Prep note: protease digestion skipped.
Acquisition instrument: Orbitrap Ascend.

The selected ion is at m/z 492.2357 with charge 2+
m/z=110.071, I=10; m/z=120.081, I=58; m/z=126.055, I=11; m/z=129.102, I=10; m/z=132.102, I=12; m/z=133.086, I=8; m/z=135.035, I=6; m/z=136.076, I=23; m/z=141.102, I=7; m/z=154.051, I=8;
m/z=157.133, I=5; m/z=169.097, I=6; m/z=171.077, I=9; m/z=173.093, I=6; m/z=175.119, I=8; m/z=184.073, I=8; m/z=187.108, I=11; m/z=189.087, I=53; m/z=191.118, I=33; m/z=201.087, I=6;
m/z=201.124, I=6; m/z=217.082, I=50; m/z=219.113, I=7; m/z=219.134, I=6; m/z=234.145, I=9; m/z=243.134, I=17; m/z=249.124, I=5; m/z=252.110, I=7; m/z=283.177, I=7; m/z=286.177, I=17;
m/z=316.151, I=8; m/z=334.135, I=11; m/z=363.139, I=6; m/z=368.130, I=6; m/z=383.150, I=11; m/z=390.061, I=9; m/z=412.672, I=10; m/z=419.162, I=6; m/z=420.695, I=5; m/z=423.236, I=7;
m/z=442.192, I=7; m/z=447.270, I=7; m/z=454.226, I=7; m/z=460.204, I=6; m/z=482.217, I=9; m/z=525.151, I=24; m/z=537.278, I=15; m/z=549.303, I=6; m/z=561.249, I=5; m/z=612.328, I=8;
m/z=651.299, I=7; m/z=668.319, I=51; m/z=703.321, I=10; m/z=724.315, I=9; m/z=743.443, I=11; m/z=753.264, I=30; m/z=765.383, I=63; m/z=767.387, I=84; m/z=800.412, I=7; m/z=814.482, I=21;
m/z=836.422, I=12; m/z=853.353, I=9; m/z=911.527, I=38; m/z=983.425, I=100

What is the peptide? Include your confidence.
SEVMNHPGL [0.99]

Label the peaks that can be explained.
110.07 is H immonium; 132.10 is y1; 189.09 is a2; 217.08 is b2; 286.18 is y3; 316.15 is b3; 383.15 is int. MNH; 423.24 is y4; 482.22 is int. VMNH; 537.28 is y5; 651.30 is y6-NH3; 668.32 is y6; 767.39 is y7

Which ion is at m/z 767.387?
The ion y7 accounts for m/z 767.387: the last 7 residues (VMNHPGL), charge 1+.